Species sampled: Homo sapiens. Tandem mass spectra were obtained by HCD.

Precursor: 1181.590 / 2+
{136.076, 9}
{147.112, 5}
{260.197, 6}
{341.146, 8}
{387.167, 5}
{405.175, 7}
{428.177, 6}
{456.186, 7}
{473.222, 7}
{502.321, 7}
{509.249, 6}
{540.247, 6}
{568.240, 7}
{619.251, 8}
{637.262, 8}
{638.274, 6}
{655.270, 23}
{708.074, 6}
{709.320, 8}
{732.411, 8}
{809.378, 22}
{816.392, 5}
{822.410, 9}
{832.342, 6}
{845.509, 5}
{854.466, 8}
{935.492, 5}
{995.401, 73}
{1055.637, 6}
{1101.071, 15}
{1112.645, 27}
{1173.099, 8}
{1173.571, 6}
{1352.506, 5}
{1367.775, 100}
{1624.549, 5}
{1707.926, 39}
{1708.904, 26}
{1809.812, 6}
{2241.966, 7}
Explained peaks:
136.076 imm. Y
147.112 y1
260.197 y2
341.146 int. PQD
387.167 b4-H2O
405.175 b4
428.177 int. SPQD
473.222 int. LTEE
502.321 y4
540.247 a5
568.240 b5
637.262 b6-H2O
655.270 b6
732.411 y6
854.466 y16 2+
995.401 b9
1055.637 y9
1112.645 y10
1367.775 y13
1707.926 y16
Proposed sequence: YPGSYSPQDPSAGPLLTEELIK, 99%
PTMs: none
Molecular formula: C107H164N24O36
Calculated monoisotopic mass: 2361.1740 Da
Bonds covered: 10 of 21
Observed mass: 2361.165 Da
Residues whose order the peaks leave open: Y1-S4, P7-D9, P10-A12, P14-L16, T17-E18, E19-L20